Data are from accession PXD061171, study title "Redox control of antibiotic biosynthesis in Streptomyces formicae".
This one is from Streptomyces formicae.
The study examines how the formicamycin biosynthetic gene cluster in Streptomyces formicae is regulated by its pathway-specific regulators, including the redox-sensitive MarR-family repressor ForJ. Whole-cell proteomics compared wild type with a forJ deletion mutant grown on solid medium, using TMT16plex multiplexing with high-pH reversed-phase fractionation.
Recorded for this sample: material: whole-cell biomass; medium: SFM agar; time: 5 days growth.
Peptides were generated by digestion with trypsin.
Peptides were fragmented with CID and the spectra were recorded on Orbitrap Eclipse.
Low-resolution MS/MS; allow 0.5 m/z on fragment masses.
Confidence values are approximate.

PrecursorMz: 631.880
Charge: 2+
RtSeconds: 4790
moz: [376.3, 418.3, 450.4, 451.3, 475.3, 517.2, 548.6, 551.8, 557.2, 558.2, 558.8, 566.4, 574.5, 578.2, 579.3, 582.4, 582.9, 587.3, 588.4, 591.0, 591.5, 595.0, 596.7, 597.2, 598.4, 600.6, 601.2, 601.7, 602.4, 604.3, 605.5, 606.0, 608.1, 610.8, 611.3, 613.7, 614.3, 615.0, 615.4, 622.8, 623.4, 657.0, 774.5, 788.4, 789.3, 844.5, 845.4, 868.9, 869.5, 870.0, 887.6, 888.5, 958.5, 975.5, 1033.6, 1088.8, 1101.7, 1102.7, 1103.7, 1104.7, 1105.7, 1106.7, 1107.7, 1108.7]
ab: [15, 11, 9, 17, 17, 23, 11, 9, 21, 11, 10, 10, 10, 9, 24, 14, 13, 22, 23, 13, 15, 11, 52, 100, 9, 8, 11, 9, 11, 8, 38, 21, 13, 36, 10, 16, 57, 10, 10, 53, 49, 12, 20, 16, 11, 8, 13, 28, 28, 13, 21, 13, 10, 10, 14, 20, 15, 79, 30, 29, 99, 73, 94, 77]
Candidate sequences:
1) [TMTpro]-AVLWNSLR	probable, 90%
Modifications: a TMTpro tag on the N-terminus
Chemical formula: C52[13C]7H96N14[15N]2O14
Theoretical neutral mass: 1261.7467 Da
Share of listed intensity explained: 13%
Bonds covered: 6 of 7
Protein match: Aminopeptidase N (KY5_1979c, A0A291Q691)
Protein positions: 554-561
Species: Streptomyces formicae
Order taken from the database: N5-S6
Ion assignments:
* 376.3 = b1
* 475.3 = b2
* 588.4 = b3
* 622.8 = precursor-18^2
* 774.5 = b4
* 788.4 = y6
* 887.6 = y7
* 958.5 = b6-17
* 975.5 = b6
* 1088.8 = b7